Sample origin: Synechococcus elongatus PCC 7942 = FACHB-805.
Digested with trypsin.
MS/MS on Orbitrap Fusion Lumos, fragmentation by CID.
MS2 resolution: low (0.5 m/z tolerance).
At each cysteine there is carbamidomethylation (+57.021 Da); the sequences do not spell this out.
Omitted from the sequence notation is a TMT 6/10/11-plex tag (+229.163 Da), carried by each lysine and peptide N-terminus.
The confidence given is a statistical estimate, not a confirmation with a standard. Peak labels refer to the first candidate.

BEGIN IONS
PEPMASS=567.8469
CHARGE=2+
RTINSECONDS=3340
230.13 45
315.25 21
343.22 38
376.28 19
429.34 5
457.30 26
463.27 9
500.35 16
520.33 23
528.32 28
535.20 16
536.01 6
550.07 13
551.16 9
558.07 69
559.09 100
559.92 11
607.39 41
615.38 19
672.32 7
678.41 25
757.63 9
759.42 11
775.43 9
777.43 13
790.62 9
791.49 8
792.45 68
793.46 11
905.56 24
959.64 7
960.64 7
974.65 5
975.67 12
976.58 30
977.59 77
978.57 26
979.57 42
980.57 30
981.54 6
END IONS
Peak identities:
315.25  a1
343.22  b1
376.28  y1
429.34  a2
457.30  b2
463.27  y2
500.35  a3
520.33  y3
528.32  b3
559.09  p-H2O^2+
607.39  y4
615.38  b4
672.32  b5
678.41  y5
759.42  b6
775.43  y6-NH3
792.45  y6
793.46  y6 iso1
Ranked matches:
#1 LNASGSK (confidence 99%)
Modified residues: only the fixed ones; Elemental formula: C43[13C]8H89N11[15N]2O15; Theoretical neutral mass: 1133.6810 Da; Matched intensity: 50%; Cleavages seen: 6 of 6; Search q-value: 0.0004